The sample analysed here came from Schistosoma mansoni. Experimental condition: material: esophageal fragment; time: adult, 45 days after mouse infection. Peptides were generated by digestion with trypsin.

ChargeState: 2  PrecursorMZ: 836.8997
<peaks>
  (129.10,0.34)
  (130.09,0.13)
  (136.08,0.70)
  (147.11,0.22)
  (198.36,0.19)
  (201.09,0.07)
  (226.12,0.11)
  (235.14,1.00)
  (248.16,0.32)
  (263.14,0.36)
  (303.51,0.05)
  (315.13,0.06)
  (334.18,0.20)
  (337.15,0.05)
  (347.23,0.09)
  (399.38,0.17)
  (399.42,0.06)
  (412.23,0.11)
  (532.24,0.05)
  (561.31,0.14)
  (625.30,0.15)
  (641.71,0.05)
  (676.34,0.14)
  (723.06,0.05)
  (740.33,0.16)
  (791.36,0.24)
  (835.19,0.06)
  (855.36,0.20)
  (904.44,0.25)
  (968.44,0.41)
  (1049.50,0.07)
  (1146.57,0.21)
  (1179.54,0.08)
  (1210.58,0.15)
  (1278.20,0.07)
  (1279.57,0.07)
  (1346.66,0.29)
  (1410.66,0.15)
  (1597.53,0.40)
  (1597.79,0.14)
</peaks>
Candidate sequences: {"YVAENKLDDMM[+15.9949]VTK": "strong, 95%", "YVAENKLDDM[+15.9949]MVTK": "very weak, 5%"}
Modified residues: oxidation on M11
Calculated mass: 1671.7848 Da
Mass error: +0.0 ppm
Share of listed intensity explained: 75%
Backbone bonds with an ion: 11 of 13
Protein match: Sm 20.8 (Sm 20.8, P91804)
Position in protein: 27-40
Fragment ions for the leading candidate: y1 147.11; y2 248.16; y3 347.23; y5 625.30; y6 740.33; y7 855.36; y8 968.44; y10 1210.58; y12 1410.66; b2 263.14; b3 334.18; b10 1179.54; y1-18 129.10; y1-17 130.09; y5-64 561.31; y6-64 676.34; y7-64 791.36; y8-64 904.44; y12-64 1346.66; a2 235.14; int. AE 201.09; int. AEN 315.13; Imm-Y 136.08